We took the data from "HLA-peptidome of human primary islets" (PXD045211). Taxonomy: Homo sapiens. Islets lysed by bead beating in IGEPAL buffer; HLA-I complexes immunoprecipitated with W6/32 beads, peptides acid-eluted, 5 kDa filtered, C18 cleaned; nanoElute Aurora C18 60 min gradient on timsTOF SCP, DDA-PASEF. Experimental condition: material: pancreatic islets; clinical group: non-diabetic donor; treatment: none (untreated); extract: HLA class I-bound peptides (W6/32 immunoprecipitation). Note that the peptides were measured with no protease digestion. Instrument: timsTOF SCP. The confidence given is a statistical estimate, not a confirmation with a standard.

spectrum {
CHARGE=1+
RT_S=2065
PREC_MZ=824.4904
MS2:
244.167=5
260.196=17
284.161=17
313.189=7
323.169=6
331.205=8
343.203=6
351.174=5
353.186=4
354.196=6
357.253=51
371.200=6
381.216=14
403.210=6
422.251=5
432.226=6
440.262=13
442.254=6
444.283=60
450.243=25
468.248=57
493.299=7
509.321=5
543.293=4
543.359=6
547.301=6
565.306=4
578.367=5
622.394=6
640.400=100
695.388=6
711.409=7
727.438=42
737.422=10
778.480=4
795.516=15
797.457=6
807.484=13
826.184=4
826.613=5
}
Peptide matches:
1) PSPVSPKL 99%
Modified residues: none
Precursor error: +3.4 ppm
Explained intensity: 73%
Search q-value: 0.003
Organism: Homo sapiens
Order not fixed by the main ion series: K7-L8
Fragment assignments:
mz,ion
260.196,y2
284.161,internal SPV
313.189,internal SPK
357.253,y3
371.200,internal SPVS
381.216,b4
444.283,y4
450.243,b5-H2O
468.248,b5
543.359,y5
547.301,b6-H2O
565.306,b6
622.394,y6-H2O
640.400,y6
727.438,y7
807.484,precursor-NH3